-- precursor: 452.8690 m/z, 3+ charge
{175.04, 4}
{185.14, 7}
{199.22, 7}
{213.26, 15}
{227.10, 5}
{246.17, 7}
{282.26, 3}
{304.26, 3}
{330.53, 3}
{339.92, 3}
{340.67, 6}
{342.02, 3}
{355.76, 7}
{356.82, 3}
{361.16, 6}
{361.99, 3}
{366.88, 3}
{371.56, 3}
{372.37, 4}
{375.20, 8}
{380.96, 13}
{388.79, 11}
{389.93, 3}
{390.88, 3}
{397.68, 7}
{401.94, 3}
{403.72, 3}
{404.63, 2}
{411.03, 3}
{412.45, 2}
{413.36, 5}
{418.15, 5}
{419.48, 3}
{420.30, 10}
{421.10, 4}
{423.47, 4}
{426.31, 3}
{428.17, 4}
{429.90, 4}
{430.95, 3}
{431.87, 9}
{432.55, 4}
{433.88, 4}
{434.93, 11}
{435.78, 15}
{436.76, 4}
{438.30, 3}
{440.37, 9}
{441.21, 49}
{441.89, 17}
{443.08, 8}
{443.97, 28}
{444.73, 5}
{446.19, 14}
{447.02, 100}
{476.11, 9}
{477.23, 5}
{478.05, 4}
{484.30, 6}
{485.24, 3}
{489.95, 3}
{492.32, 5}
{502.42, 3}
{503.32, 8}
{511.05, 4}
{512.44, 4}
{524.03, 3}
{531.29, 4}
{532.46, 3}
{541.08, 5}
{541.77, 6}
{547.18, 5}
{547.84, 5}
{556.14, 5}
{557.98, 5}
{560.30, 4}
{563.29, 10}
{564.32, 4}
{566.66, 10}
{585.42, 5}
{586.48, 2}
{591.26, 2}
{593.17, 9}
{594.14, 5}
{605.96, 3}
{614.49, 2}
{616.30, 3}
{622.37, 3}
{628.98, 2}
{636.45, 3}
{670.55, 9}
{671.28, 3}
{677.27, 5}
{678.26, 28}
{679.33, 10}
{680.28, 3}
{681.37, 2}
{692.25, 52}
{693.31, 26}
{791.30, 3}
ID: TPHTGWNSDDAR (99%)
Mods: none | Chemical formula: C56H81N19O21 | Calculated mass: 1355.5854 Da | Precursor error: -0.2 ppm | Explained intensity: 26% | Bond coverage: 6 of 11 | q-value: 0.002
Labelled peaks:
* 175.04 = y1
* 246.17 = y2
* 361.16 = y3
* 388.79 = b7-H2O 2+
* 441.21 = b8 2+
* 447.02 = parent-H2O 3+
* 476.11 = y4
* 563.29 = y5
* 564.32 = y5 isotope
* 677.27 = y6

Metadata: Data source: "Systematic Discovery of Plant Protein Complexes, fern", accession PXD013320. The specimen is from Ceratopteris richardii. The sample: run type: fraction series; material: frond extract; extract: native extract, size exclusion chromatography. The sample was digested using trypsin. Acquired on Orbitrap Fusion. The fragment scans are low resolution (about ±0.5 m/z).